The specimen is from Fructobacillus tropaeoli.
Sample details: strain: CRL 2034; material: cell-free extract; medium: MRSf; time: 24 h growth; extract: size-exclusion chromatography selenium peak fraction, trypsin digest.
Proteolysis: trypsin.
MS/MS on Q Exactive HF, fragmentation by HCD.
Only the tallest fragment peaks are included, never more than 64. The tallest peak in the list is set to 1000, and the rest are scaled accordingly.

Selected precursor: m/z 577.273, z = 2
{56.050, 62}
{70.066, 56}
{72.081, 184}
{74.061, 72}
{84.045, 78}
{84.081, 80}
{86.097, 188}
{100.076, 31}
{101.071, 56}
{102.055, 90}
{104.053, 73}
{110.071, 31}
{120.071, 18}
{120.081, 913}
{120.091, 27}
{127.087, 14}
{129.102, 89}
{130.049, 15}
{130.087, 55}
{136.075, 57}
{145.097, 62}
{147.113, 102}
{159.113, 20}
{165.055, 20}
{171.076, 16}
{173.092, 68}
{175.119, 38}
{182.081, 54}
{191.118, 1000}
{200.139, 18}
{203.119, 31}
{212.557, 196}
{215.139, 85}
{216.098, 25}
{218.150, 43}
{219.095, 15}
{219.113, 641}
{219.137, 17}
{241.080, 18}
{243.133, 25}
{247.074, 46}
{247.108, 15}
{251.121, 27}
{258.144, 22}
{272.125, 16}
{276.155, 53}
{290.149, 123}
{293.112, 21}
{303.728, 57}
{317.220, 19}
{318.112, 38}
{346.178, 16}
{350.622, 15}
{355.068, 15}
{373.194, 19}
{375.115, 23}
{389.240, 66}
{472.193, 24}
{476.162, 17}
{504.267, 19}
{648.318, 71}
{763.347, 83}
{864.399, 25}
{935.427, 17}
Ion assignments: 147.113 (y1 +K), 276.155 (y2 +E), 389.240 (y3 +L), 504.267 (y4 +D), 648.318 (y6 +GS), 763.347 (y7 +D), 864.399 (y8 +T), 935.427 (y9 +A), 219.113 (b2 +AF), 290.149 (b3 +A), 129.102 (y1-H2O), 130.087 (y1-NH3), 258.144 (y2-H2O), 191.118 (a2), 145.097 (int(AT-CO)), 173.092 (int(AT)), 215.139 (int(LE-CO)), 243.133 (int(LE)), 375.115 (int(DGSD)), 74.061 (immonium T), 84.045 (immonium E-H2O), 84.081 (immonium K-NH3), 86.097 (immonium L/I), 102.055 (immonium E), 120.081 (immonium F)
Rank 1: AFATDGSDLEK (confident, 99%)
PTMs: none; Formula: C49H76N12O20; Measured neutral mass: 1152.531 Da; Residues whose order the peaks leave open: A1-F2, G6-S7